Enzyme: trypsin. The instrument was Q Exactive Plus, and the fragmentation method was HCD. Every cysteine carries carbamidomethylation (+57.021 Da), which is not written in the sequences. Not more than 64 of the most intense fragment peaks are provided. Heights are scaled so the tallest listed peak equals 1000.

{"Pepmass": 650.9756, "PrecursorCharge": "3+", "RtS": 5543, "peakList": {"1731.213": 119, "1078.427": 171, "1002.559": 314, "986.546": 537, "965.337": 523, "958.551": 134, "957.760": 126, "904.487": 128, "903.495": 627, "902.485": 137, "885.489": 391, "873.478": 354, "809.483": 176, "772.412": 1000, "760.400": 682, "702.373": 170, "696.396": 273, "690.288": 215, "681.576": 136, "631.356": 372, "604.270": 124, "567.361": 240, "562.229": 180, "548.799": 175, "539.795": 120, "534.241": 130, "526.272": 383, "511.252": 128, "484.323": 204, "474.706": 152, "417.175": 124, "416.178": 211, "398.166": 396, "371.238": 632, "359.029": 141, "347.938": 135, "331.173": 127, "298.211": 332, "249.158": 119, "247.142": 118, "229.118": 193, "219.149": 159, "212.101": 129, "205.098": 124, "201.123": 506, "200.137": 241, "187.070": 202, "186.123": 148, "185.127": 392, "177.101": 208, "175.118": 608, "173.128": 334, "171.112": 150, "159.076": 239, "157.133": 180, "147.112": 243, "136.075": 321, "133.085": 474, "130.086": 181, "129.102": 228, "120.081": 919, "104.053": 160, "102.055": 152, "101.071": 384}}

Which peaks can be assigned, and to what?
y1 +R (175.118), y3 +PV (371.238), y3++ (186.123), y4 +L (484.323), y5 +M[Oxidation] (631.356), y6 +E (760.400), y7 +L (873.478), b5 (562.229), b6 +Q (690.288), b8 +CD (965.337), b9 +L (1078.427), y5-CH4SO (567.361), y6-CH4SO (696.396), y7-CH4SO (809.483), imm(Q) (101.071), imm(E) (102.055), imm(M) (104.053), imm(F) (120.081)

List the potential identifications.
APDMFQCDLLEM[Oxidation]LPVR [high, 98%]
Probable second peptide in the scan: DAQTIFVFGFR (2+), giving b2 (187.070), b4 (416.178), y4 (526.272), y6 (772.412), y7 (885.489), y8 (986.546)